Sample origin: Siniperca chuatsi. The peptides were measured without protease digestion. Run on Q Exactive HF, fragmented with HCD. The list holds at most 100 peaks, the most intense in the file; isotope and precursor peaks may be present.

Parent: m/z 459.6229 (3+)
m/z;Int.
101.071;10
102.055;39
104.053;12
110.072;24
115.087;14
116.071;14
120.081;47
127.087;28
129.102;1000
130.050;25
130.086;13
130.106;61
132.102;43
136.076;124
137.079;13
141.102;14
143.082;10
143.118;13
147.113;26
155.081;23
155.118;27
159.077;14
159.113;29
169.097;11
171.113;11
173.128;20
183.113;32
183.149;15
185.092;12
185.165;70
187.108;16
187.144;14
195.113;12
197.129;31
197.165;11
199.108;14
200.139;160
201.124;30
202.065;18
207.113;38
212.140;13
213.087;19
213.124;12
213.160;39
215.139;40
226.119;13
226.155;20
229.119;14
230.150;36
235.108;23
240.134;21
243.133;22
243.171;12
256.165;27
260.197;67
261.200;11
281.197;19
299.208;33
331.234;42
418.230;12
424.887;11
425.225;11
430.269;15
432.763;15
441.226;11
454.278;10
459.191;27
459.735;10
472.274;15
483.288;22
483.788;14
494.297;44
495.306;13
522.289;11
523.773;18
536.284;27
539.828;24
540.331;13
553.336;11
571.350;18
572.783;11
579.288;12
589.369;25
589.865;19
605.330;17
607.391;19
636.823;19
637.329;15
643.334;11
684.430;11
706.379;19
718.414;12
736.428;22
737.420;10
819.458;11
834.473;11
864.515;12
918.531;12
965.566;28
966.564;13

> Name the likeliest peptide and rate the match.
AKVLTKEIYAKL
Reliability: very strong, 99%
Lower-ranked matches: none close

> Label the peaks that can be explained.
- y1 +L, 132.102
- y2 +K, 260.197
- y3 +A, 331.234
- y4 +Y, 494.297
- y6 +EI, 736.428
- y7 +K, 864.515
- y7 2+, 432.763
- y8 +T, 965.566
- y8 2+, 483.288
- y9 2+ +L, 539.828
- y10 2+ +V, 589.369
- b2 +AK, 200.139
- b3 +V, 299.208
- y2-NH3, 243.171
- y6-H2O, 718.414
- b2-NH3, 183.113
- b3-H2O, 281.197
- b3-H2O 2+, 141.102
- int. LTKE, 472.274
- E immonium, 102.055
- Y immonium, 136.076
- Y immonium isotope, 137.079
- y2 isotope, 261.200
- y8 2+ isotope, 483.788
- y9 2+ isotope, 540.331
- y8 isotope, 966.564

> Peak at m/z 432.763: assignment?
m/z 432.763 is identified as y7 2+, representing the last 7 residues (KEIYAKL), charge 2+.

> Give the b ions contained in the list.
b2 and b3.